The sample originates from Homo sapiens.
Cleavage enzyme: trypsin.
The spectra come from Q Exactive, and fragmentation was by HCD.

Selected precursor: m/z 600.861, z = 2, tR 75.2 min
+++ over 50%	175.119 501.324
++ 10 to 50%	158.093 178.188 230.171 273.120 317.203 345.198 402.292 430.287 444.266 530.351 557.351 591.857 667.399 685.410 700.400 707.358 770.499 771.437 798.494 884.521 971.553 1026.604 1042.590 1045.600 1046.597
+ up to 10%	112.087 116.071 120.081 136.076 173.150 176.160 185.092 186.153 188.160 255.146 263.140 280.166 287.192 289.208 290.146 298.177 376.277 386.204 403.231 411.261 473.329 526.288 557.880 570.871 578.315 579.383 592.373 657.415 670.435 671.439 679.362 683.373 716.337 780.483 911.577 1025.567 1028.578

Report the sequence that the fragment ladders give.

The precursor is at m/z 600.861, its charge is 2+, and its neutral mass is 1199.707 Da.

The y ladder begins at 19.018 (water plus a proton) and is read from the C-terminus:
y1 175.119: +156.101 = R
y2 290.146: +115.027 = D
y3 403.231: +113.085 = L/I
y(n) 700.400: +297.169 = an unassigned stretch
y(n) 771.437: +71.037 = A
y(n) 884.521: +113.084 = L/I
From the end of the y ladder to the whole peptide (MH+): 316.19 = S with the terminal +229.16

b ions, from the N-terminus, starting at a proton (1.007):
b1 317.203: +316.196 = S with the terminal +229.16
b2 430.287: +113.084 = L/I
b3 501.324: +71.037 = A
b5 685.410: +184.086 = a gap (could be P + S, in either order)
b6 798.494: +113.084 = L/I
b7 911.577: +113.083 = L/I
b8 1026.604: +115.027 = D
Final b -> MH+ less water: 156.10 = R

Putting the steps together: [TMT6plex]-SLA[184.086 Da]LLDR. This is not a full sequence. I and L are not distinguished.

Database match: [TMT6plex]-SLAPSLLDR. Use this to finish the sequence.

184.086 Da is PS, whose residues add up to 184.085.
Peptide mass: 1199.708 Da (calculated).

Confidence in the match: confident
Peaks accounted for: 175.119 [y1+], 290.146 [y2+], 403.231 [y3+], 700.400 [y6+], 771.437 [y7+], 884.521 [y8+], 317.203 [b1+], 430.287 [b2+], 501.324 [b3+], 685.410 [b5+], 798.494 [b6+], 911.577 [b7+], 1026.604 [b8+], 158.093 [y1-NH3+], 273.120 [y2-NH3+], 386.204 [y3-NH3+], 683.373 [y6-NH3+], 667.399 [b5-H2O+], 780.483 [b6-H2O+], 289.208 [a1+], 402.292 [a2+], 473.329 [a3+], 657.415 [a5+], 770.499 [a6+], 591.857 [p-H2O++], 185.092 [PS internal], 280.166 [PSL-H2O internal], 298.177 [PSL internal], 411.261 [PSLL internal], 526.288 [PSLLD internal], 112.087 [immonium R-NH3], 230.171 [tag ion]